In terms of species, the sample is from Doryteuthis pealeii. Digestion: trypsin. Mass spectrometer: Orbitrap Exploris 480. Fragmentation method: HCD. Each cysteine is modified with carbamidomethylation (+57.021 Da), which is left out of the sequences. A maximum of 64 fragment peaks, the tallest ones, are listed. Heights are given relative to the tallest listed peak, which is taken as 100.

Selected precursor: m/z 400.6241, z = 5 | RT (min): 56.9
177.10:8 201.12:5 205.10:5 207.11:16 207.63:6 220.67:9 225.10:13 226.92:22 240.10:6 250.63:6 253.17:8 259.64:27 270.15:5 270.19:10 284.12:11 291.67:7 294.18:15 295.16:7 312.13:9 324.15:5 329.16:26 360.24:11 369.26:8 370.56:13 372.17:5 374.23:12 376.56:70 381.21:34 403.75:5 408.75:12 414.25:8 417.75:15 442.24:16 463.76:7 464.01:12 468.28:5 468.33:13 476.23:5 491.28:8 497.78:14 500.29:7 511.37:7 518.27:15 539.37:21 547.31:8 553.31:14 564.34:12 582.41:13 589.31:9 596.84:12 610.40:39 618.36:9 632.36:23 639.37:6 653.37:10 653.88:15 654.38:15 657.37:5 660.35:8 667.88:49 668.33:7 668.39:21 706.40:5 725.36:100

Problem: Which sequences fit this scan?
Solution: FGDRIPADIRVVAAHSFK
Certainty: confident, 99%
Also possible: none

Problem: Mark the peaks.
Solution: 294.18 -> y(2) | 381.21 -> y(3) | 518.27 -> y(4) | 259.64 -> y(4)^2 | 660.35 -> y(6) | 564.34 -> y(10)^2 | 376.56 -> y(10)^3 | 657.37 -> y(12)^2 | 205.10 -> b(2) | 476.23 -> b(4) | 589.31 -> b(5) | 295.16 -> b(5)^2 | 250.63 -> y(4)-H2O^2 | 177.10 -> a(2) | 284.12 -> internal PAD | 329.16 -> internal GDR | 369.26 -> internal IRV | 372.17 -> internal HSF | 442.24 -> internal GDRI | 468.33 -> internal IRVV | 553.31 -> internal PADIR

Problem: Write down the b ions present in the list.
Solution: b2, b4 and b5.

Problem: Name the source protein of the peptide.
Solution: Sodium/potassium-transporting ATPase subunit alpha (A4LAB2), residues 200 to 217.